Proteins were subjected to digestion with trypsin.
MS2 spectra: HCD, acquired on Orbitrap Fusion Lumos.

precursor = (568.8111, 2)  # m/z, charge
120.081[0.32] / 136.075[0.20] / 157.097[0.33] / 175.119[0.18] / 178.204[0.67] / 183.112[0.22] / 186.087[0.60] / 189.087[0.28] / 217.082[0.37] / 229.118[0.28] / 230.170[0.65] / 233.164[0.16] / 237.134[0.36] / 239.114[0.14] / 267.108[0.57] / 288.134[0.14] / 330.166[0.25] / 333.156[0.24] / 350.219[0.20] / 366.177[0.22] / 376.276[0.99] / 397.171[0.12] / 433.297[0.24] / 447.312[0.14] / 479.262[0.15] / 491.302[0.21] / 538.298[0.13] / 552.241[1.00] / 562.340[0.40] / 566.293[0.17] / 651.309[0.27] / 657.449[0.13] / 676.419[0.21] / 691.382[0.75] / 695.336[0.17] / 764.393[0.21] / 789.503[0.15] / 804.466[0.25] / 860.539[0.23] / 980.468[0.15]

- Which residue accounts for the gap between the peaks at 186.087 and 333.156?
  It works out to 147.069, which fits phenylalanine (F) (residue mass 147.068).

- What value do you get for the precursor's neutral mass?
  Computed: 1135.608 Da. Method: (m/z − 1.00728) × 2.

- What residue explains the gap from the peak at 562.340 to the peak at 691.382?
  With a residue mass of 129.043, glutamate (E) matches the gap of 129.042.

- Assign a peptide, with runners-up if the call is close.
  1. ANFIEADK(tmt) - 99%

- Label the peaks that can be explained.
  120.081 imm F, 186.087 b2+, 230.170 whole tag, 333.156 b3+, 376.276 y1+, 491.302 y2+, 562.340 y3+, 691.382 y4+, 804.466 y5+